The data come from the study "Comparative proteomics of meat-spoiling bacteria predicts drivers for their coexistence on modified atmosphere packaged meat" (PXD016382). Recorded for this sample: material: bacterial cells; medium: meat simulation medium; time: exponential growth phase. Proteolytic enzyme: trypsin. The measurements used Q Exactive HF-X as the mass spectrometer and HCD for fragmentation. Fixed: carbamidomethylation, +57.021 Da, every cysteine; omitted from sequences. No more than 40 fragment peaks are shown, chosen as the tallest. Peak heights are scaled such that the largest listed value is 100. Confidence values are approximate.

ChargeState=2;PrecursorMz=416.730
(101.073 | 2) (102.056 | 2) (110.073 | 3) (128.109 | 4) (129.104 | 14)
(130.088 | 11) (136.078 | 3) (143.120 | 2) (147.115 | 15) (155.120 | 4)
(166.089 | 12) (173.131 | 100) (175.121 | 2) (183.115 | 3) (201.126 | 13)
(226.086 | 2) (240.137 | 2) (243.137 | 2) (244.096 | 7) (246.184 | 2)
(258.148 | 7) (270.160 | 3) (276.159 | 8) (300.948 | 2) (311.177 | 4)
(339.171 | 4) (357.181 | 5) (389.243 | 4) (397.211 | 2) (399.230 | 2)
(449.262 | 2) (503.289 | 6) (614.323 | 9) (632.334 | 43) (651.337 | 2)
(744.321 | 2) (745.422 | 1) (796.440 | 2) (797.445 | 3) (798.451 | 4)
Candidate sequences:
#1 SIENIEK (secure)
Molecular formula: C35H61N9O14
Theoretical neutral mass: 831.4338 Da
Intensity explained: 80%
Bonds covered: 6 of 6
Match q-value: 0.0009
Source protein: Transcription-repair-coupling factor (mfd, A0AAW8R9C1)
Neutral mass: 831.445 Da
Order taken from the database: none
Peaks accounted for: 102.06 is immonium E | 129.10 is y1-H2O | 130.09 is y1-NH3 | 147.12 is y1 | 173.13 is a2 | 183.12 is b2-H2O | 201.13 is b2 | 226.09 is int. EN-H2O | 243.14 is int. IE | 244.10 is int. EN | 258.15 is y2-H2O | 276.16 is y2 | 339.17 is int. IEN-H2O | 357.18 is int. IEN | 389.24 is y3 | 503.29 is y4 | 614.32 is y5-H2O | 632.33 is y5 | 745.42 is y6